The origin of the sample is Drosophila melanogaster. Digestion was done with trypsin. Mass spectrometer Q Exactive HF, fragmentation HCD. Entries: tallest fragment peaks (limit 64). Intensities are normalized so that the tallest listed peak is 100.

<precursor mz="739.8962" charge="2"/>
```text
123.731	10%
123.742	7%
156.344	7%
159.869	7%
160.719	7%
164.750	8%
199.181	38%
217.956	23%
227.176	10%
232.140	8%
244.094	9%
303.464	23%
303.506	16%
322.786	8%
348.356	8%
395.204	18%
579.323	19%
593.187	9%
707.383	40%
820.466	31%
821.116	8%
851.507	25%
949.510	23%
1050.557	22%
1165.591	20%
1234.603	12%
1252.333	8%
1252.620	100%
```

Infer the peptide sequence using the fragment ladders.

A neutral mass of 1477.778 Da follows from the precursor at m/z 739.8962 with charge 2+.

y ions: C-terminus first, starting mass water plus a proton (19.018):
y2 232.140: +213.122 = possibly G + R, or N + V
y3 395.204: +163.064 = Y
y5 579.323: +184.119 = possibly A + L/I
y6 707.383: +128.060 = Q
y7 820.466: +113.083 = L/I
y8 949.510: +129.044 = E
y9 1050.557: +101.047 = T
y10 1165.591: +115.034 = D
y11 1252.620: +87.029 = S
What remains between the final y ion and the whole peptide (MH+)? 226.17 = possibly L/I + L/I

Result: {226.17}SDTELQ{184.119}Y{213.122}, incomplete where a mass is shown. Mass does not tell L from I, so L stands for either.

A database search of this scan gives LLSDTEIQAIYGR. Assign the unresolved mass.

226.17 Da is LL, whose residues add up to 226.168.
184.119 Da is AI, whose residues add up to 184.121.
213.122 Da is GR, whose residues add up to 213.123.
The peptide's calculated mass is 1477.778 Da.

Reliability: confident, 99%
Explained peaks: [(199.181, "a2"), (227.176, "b2"), (232.140, "y2"), (395.204, "y3"), (579.323, "y5"), (707.383, "y6"), (820.466, "y7"), (949.510, "y8"), (1050.557, "y9"), (1165.591, "y10"), (1234.603, "y11-H2O"), (1252.620, "y11")]